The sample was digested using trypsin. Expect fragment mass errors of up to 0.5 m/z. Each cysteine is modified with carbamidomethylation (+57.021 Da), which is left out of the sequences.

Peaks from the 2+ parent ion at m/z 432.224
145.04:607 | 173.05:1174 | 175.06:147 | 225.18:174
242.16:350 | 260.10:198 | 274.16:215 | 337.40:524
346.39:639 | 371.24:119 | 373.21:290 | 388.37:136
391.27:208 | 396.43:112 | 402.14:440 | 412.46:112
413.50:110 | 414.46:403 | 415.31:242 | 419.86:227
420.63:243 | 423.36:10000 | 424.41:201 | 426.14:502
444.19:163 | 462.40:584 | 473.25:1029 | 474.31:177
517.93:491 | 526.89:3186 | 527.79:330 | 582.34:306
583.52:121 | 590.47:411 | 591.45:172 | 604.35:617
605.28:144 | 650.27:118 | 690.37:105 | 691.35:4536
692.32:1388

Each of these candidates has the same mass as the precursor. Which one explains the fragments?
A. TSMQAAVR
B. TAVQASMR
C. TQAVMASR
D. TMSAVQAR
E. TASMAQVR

The answer is E. Compare the matched b and y ions: 3 for A, 4 for B, 1 for C, 3 for D and 12 for E.

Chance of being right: 0.99
Ions assigned: a2 at 145.04 | b2 at 173.05 | b3-H2O at 242.16 | y2 at 274.16 | b4 at 391.27 | y3 at 402.14 | parent-H2O^2 at 423.36 | y4 at 473.25 | y4 isotope at 474.31 | y5 at 604.35 | y5 isotope at 605.28 | y6 at 691.35 | y6 isotope at 692.32